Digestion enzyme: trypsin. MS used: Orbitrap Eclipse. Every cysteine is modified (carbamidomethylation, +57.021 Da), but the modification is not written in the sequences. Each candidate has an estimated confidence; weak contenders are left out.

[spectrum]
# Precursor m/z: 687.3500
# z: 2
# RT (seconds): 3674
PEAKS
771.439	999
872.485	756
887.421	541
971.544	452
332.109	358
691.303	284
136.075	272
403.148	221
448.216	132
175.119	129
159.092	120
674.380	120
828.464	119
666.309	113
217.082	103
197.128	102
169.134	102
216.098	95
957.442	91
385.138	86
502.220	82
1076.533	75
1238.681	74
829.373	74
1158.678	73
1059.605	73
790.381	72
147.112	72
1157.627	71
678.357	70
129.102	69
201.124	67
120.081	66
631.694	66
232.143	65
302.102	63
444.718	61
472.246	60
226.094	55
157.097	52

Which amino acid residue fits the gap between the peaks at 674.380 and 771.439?
They sit 97.059 apart, and that matches proline (P) (residue mass 97.053).

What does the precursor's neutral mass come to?
1372.685 Da. Working: subtract the proton mass 1.00728 from the m/z, then multiply by 2.

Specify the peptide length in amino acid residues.
It contains 13 residues.

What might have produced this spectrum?
TDDAVTPSLLEGR (confidence 99%)

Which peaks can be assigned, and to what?
175.119 -> y1; 232.143 -> y2; 674.380 -> y6; 771.439 -> y7; 872.485 -> y8; 971.544 -> y9; 1157.627 -> y11; 217.082 -> b2; 332.109 -> b3; 403.148 -> b4; 502.220 -> b5; 385.138 -> b4-H2O; 201.124 -> internal-VT; 302.102 -> internal-DDA

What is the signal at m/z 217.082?
The m/z 217.082 peak is b2, meaning the first 2 residues (TD), charge 1+.

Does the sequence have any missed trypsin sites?
No, none.

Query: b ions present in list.
b2, b3, b4 and b5.

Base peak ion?
m/z 771.439 corresponds to y7, i.e. the last 7 residues (PSLLEGR), charge 1+.